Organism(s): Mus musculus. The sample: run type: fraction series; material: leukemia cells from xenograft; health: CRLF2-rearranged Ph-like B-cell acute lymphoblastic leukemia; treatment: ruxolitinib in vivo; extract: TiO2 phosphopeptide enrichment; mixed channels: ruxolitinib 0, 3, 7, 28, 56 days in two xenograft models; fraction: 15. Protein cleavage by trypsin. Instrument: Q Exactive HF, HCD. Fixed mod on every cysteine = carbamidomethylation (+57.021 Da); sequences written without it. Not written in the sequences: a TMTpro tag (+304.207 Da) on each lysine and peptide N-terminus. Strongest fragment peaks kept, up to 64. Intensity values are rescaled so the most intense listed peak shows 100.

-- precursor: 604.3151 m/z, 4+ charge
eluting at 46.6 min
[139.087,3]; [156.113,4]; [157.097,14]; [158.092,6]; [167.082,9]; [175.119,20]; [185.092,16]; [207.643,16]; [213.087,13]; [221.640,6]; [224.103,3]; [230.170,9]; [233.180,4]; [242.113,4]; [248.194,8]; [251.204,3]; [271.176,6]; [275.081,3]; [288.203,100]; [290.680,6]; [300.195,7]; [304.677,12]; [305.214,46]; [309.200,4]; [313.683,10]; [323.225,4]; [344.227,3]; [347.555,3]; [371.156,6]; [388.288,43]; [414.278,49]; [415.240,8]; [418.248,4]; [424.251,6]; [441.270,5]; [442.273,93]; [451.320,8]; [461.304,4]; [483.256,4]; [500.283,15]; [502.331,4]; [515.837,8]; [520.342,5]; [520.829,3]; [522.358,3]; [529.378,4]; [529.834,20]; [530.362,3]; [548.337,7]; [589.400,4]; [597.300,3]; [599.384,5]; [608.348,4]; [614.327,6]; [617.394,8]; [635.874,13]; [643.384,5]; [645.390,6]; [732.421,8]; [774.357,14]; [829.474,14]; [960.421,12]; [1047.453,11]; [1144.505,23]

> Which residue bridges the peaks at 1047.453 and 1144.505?
Peak-to-peak difference 97.052; matches proline (P), residue mass 97.053.

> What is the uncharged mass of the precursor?
By the relation M = (m/z − 1.00728) × 4, M is 2413.231 Da.

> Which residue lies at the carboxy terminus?
R (arginine).

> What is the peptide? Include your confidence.
HPSKPDPSGECNPDLR
Estimated confidence: 0.99

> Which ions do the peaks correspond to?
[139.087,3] none; [156.113,4] none; [157.097,14] PS-CO internal; [158.092,6] y1-NH3; [167.082,9] PS-H2O internal; [175.119,20] y1; [185.092,16] PS internal; [207.643,16] none; [213.087,13] PD internal; [221.640,6] b1++; [224.103,3] PSG-H2O internal; [230.170,9] none; [233.180,4] none; [242.113,4] PSG internal; [248.194,8] none; [251.204,3] none; [271.176,6] y2-NH3; [275.081,3] CN internal; [288.203,100] y2; [290.680,6] none; [300.195,7] none; [304.677,12] b3-H2O++; [305.214,46] tag ion; [309.200,4] none; [313.683,10] b3++; [323.225,4] none; [344.227,3] none; [347.555,3] none; [371.156,6] PSGE internal; [388.288,43] none; [414.278,49] a1; [415.240,8] none; [418.248,4] none; [424.251,6] b6+++; [441.270,5] none; [442.273,93] b1; [451.320,8] none; [461.304,4] none; [483.256,4] y4-NH3; [500.283,15] y4; [502.331,4] SK-H2O internal; [515.837,8] none; [520.342,5] SK internal; [520.829,3] b4-H2O++; [522.358,3] none; [529.378,4] none; [529.834,20] b4++; [530.362,3] KP internal; [548.337,7] none; [589.400,4] none; [597.300,3] y5-NH3; [599.384,5] PSK-H2O internal; [608.348,4] b3-H2O; [614.327,6] y5; [617.394,8] PSK internal; [635.874,13] b6++; [643.384,5] none; [645.390,6] KPD internal; [732.421,8] SKPD internal; [774.357,14] y6; [829.474,14] PSKPD internal; [960.421,12] y8; [1047.453,11] y9; [1144.505,23] y10

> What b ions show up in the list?
b1, b3, b4 and b6.

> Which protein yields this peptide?
Histone-binding protein RBBP4 (Rbbp4, Q60972), residues 157 to 172.

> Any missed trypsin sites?
None.